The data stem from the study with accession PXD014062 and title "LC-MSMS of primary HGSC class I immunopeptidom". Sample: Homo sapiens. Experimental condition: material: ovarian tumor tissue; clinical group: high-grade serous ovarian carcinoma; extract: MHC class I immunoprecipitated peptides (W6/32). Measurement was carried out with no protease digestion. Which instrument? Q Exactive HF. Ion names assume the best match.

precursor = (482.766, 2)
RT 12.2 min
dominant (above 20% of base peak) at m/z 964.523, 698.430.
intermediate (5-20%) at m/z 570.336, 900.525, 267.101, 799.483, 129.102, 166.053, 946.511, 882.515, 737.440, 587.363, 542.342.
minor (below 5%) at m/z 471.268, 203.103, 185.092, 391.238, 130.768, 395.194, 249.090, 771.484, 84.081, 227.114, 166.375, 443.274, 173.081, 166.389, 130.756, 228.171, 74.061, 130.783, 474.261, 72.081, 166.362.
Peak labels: 964.523 precursor; 698.430 b7; 570.336 b6; 267.101 y2; 799.483 b8; 166.053 y1; 542.342 a6; 471.268 b5; 203.103 y2-CH4SO; 391.238 b8-H2O^2; 395.194 y3; 249.090 y2-H2O; 771.484 a8; 84.081 immonium K-NH3; 227.114 b2-NH3; 443.274 a5; 74.061 immonium T; 72.081 immonium V
Peptide: SRAGVVKTM(ox) (99%)
Modifications: oxidation on M9
Formula: C39H73N13O13S
Backbone bonds with an ion: 4 of 8
Residues whose order the peaks leave open: S1-V5